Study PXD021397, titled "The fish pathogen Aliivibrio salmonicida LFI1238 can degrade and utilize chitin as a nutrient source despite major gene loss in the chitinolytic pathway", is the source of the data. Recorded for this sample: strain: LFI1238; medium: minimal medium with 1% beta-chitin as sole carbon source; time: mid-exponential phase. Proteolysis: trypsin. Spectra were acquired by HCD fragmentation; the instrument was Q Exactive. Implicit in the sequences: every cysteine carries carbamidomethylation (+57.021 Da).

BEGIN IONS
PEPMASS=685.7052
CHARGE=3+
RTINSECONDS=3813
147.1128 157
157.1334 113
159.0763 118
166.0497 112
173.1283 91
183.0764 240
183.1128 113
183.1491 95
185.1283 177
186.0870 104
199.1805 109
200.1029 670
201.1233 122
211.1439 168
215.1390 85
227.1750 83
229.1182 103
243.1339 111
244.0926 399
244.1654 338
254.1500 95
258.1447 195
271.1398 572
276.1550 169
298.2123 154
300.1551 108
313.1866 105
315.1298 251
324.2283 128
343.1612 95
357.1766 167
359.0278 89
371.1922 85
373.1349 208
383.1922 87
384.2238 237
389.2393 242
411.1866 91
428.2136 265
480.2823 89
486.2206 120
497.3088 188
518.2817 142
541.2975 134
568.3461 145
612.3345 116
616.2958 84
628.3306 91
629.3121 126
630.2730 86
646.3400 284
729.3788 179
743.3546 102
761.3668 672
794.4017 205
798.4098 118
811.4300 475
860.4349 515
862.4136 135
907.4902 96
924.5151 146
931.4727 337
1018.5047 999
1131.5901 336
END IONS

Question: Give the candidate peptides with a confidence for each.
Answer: AQALLANELISAVDQELEK
Probability: 0.99

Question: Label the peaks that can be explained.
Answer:
147.1128 → y1
157.1334 → internal AL-CO
159.0763 → internal SA
173.1283 → internal IS-CO
183.0764 → b2-NH3
183.1128 → internal IS-H2O
185.1283 → internal AL
186.0870 → internal AN
199.1805 → internal LL-CO
200.1029 → b2
201.1233 → internal IS
215.1390 → internal EL-CO
227.1750 → internal LL
243.1339 → internal EL
244.0926 → internal NE
258.1447 → y2-H2O
271.1398 → b3
276.1550 → y2
298.2123 → internal ALL
313.1866 → internal QAL
315.1298 → internal ANE
343.1612 → internal VDQ
357.1766 → internal NEL
371.1922 → internal QEL
373.1349 → internal DQE
384.2238 → b4
389.2393 → y3
428.2136 → internal LANE
480.2823 → b5-NH3
486.2206 → internal DQEL
497.3088 → b5
518.2817 → y4
568.3461 → b6
628.3306 → y5-H2O
629.3121 → y5-NH3
646.3400 → y5
743.3546 → y6-H2O
761.3668 → y6
794.4017 → b8-NH3
811.4300 → b8
860.4349 → y7
907.4902 → b9-NH3
924.5151 → b9
931.4727 → y8
1018.5047 → y9
1131.5901 → y10